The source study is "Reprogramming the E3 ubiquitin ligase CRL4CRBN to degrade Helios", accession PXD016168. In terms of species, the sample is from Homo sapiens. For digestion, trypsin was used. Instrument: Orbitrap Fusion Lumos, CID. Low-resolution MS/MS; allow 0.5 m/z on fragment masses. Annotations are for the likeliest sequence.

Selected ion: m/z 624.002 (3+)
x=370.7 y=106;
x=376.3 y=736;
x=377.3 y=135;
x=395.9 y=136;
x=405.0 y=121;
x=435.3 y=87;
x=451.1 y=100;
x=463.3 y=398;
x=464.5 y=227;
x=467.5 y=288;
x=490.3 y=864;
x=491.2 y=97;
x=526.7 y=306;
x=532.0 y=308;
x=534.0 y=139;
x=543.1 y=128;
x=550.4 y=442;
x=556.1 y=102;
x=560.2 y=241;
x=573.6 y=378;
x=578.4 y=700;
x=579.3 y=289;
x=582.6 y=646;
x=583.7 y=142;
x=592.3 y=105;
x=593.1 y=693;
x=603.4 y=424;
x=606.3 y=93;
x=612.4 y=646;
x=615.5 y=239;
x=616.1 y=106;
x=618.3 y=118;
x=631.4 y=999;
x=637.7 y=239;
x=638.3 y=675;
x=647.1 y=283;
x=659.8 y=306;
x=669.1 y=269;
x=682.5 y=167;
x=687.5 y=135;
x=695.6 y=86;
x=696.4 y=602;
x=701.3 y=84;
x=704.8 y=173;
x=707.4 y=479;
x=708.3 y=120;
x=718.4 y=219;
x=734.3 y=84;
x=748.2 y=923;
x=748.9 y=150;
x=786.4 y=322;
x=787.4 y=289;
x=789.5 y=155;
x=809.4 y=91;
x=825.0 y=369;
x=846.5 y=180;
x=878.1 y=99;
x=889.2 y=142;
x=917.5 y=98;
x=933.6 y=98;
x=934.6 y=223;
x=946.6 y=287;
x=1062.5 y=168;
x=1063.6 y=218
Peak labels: y(1) 376.3; y(2) 463.3; y(3) 578.4; y(4) 707.4; y(8)++ 592.3; b(4) 687.5; b(5) 786.4; b(6) 933.6; b(6)++ 467.5; b(7) 1062.5; b(7)++ 532.0; b(8)++ 582.6; b(9)++ 647.1; b(10)++ 704.8; precursor-H2O+++ 618.3; y(1) M+1 377.3; y(3) M+1 579.3; y(4) M+1 708.3
Hits:
- (+229.16)-QLSEVFETEDSK(+229.16): 0.99
Modified residues: a TMT 6/10/11-plex tag on the N-terminus and a TMT 6/10/11-plex tag on K12; Elemental formula: C76[13C]8H134N16[15N]2O29; Calculated mass: 1868.9773 Da; Matched intensity: 30%; Cleavages seen: 8 of 11; Organism: Homo sapiens; Precursor neutral mass: 1868.984 Da